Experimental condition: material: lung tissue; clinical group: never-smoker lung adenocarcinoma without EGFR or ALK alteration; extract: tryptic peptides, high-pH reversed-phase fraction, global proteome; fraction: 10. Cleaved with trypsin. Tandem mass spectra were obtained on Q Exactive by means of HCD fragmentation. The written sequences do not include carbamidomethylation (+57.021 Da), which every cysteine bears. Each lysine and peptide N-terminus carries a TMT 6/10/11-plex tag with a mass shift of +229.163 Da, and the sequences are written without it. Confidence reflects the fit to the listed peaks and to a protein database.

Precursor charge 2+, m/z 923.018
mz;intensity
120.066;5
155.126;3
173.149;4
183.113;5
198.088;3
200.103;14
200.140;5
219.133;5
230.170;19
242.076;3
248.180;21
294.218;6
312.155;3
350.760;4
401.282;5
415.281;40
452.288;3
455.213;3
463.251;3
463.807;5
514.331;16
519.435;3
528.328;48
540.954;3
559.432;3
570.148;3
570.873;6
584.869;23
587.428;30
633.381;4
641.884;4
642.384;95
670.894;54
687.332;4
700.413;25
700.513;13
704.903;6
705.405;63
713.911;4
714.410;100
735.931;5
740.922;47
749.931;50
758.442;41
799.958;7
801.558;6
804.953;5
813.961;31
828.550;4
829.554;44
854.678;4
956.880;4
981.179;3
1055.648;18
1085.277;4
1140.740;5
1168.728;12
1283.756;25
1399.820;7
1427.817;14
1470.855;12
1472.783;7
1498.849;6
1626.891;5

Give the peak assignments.
120.066 y1
219.133 y2
587.428 b1
700.513 b2
829.554 b3
1055.648 b5
1168.728 b6
584.869 b6++
1283.756 b7
642.384 b7++
670.894 b8++
1427.817 b9
714.410 b9++
1498.849 b10
749.931 b10++
1626.891 b11
813.961 b11++
633.381 b7-H2O++
705.405 b9-H2O++
740.922 b10-H2O++
804.953 b11-H2O++
559.432 a1
801.558 a3
1140.740 a6
1399.820 a9
1470.855 a10
200.103 int. AQ
455.213 int. PELD
230.170 cleaved tag

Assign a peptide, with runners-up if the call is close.
KIEPELDGSAQVT - 99%

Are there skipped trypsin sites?
1 altogether: after K1.